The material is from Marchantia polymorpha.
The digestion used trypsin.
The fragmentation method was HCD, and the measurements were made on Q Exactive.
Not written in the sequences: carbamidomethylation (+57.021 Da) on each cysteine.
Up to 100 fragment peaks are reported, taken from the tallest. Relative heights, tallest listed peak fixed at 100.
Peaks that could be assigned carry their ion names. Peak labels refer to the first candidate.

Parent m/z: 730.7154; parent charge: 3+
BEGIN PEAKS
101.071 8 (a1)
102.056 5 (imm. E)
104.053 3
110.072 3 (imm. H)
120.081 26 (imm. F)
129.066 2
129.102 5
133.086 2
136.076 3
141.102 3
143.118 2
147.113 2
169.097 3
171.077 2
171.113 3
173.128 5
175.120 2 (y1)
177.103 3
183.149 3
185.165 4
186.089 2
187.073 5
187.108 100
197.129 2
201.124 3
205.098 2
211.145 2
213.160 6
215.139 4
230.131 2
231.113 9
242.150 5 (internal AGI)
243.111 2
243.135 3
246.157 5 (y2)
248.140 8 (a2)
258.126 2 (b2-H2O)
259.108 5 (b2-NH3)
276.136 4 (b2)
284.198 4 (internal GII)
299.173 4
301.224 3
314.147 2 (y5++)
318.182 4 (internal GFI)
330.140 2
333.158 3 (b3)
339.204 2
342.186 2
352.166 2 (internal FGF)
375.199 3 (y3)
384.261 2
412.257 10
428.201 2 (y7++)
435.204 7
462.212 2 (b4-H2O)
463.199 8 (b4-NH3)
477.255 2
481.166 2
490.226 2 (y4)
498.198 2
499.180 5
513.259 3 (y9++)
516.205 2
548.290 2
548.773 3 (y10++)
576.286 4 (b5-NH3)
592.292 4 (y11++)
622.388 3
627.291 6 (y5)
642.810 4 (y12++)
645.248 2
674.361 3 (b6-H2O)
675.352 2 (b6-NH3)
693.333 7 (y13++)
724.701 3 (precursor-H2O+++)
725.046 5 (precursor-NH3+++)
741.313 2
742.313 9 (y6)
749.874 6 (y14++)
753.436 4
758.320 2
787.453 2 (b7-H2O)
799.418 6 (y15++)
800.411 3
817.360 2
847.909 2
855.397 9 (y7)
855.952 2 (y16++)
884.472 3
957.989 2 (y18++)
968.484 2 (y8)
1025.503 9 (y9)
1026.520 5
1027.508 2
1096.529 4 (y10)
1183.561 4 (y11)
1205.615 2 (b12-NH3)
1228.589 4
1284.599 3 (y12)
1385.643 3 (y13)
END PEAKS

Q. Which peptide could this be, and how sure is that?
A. QFGFIVLTTSAGIIDHDEAR 90%

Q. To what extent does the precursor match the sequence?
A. +5.8 ppm, based on a calculated m/z of 730.7112.

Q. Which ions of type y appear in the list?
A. y1, y2, y3, y4, y5, y6, y7, y8, y9, y10, y11, y12, y13, y14, y15, y16 and y18.